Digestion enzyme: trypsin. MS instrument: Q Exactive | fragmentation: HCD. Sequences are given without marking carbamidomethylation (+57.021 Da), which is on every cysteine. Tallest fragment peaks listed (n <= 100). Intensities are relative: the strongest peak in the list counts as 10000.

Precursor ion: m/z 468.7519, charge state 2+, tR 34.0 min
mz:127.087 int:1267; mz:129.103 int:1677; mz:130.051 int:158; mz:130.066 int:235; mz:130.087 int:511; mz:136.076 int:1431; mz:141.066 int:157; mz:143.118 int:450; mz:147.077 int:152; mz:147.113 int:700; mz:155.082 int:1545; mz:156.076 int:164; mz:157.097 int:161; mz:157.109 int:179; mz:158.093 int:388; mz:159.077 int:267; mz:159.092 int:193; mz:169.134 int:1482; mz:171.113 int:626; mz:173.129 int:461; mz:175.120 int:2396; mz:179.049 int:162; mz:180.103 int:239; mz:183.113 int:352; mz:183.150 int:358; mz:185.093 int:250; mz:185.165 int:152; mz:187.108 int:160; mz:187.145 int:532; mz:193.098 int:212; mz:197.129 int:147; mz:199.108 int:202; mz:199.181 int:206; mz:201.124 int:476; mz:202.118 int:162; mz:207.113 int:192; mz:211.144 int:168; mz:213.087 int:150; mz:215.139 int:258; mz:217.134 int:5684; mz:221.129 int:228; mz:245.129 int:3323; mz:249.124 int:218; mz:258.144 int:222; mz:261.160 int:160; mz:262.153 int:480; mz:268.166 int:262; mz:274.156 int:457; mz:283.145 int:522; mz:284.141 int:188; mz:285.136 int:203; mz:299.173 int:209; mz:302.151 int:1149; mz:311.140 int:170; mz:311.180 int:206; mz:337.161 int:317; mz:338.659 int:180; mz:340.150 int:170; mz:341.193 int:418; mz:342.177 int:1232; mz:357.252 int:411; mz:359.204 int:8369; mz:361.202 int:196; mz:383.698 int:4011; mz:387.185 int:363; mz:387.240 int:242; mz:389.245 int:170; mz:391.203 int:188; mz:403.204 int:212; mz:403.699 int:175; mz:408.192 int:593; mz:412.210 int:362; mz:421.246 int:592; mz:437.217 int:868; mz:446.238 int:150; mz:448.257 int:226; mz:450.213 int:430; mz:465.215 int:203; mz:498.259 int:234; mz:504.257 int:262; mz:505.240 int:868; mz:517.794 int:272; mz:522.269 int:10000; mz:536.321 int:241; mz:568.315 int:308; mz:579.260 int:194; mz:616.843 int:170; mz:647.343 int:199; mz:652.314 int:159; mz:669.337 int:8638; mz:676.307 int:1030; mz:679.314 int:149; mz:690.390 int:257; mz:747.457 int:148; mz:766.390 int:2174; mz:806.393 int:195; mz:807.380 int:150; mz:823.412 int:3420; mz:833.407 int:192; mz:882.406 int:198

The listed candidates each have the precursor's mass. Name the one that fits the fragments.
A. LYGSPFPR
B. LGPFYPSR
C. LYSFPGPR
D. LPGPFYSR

Answer: B (LGPFYPSR). Ion matches (b and y): 3 for A, 11 for B, 3 for C and 7 for D.

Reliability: 0.99
Peak assignments: 127.09 int(GP-CO); 136.08 Y immonium; 143.12 a(2)+; 155.08 int(GP); 157.10 int(PS-CO); 157.11 y(1)-H2O+; 158.09 y(1)-NH3+; 171.11 b(2)+; 175.12 y(1)+; 185.09 int(PS); 217.13 int(PF-CO); 245.13 int(PF); 262.15 y(2)+; 268.17 b(3)+; 283.15 int(FY-CO); 302.15 int(GPF); 311.14 int(FY); 341.19 y(3)-H2O+; 342.18 y(3)-NH3+; 359.20 y(3)+; 383.70 y(6)++; 403.20 y(7)-H2O++; 403.70 y(7)-NH3++; 408.19 int(PFY); 412.21 y(7)++; 465.22 int(GPFY); 504.26 y(4)-H2O+; 505.24 y(4)-NH3+; 522.27 y(4)+; 652.31 y(5)-NH3+; 669.34 y(5)+; 766.39 y(6)+; 806.39 y(7)-NH3+; 823.41 y(7)+